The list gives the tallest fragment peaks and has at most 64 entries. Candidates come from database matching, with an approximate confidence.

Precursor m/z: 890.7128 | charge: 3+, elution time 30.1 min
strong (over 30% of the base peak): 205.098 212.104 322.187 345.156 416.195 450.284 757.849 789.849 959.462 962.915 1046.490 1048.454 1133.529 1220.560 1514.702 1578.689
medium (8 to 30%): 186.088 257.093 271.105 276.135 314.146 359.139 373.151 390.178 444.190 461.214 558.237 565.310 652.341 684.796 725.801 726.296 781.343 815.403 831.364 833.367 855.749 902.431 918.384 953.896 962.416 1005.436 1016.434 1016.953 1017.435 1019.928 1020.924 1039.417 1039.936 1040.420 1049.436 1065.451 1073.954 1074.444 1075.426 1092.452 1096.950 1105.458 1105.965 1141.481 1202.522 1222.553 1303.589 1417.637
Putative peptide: FGANANGN[Deamidated]GNSSPNM[Oxidation]SSSGSYSDFRK, fairly high; else FGANANGNGN[Deamidated]SSPNM[Oxidation]SSSGSYSDFRK, very low
Localization is not certain.
Modifications: deamidation on N8 and oxidation on M15
Molecular formula: C108H160N34O44S
Monoisotopic mass: 2669.1048 Da
Precursor error: +4.4 ppm
Cleavages seen: 18 of 25
Protein match: PH domain-containing protein DDB_G0275795 (DDB_G0275795, Q1ZXL0)
Explained peaks, taking the likeliest candidate: 186.088: int(AN); 205.098: b2; 212.104: int(PN); 276.135: b3; 314.146: int(GANA); 359.139: int(PNM[Oxidation]); 373.151: b4-NH3; 390.178: b4; 444.190: b5-NH3; 450.284: y3; 461.214: b5; 558.237: b6-NH3; 565.310: y4; 652.341: y5; 757.849: y14-CH4SO^2; 781.343: y14-NH3^2; 789.849: y14^2; 815.403: y6; 833.367: y15^2; 902.431: y7; 918.384: b10; 953.896: y18-NH3^2; 959.462: y8; 962.416: y18^2; 962.915: y18^2 isotope; 1019.928: y19^2; 1039.936: y20-NH3^2; 1046.490: y9; 1096.950: y21-NH3^2; 1105.458: y21^2; 1105.965: y21^2 isotope; 1133.529: y10; 1220.560: y11; 1303.589: y12-CH4SO; 1417.637: y13-CH4SO; 1514.702: y14-CH4SO; 1578.689: y14

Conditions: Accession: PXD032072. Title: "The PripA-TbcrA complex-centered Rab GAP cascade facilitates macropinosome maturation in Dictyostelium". Derived from Dictyostelium discoideum. The study identifies the PripA-TbcrA complex acting as a Rab GAP cascade during macropinosome maturation in Dictyostelium. Proteins bound to PripA-GFP were pulled down with anti-GFP beads, separated by SDS-PAGE, and each lane was cut into three slices for LC-MS/MS. Digestion enzyme: trypsin. Instrument and fragmentation method: Q Exactive, HCD.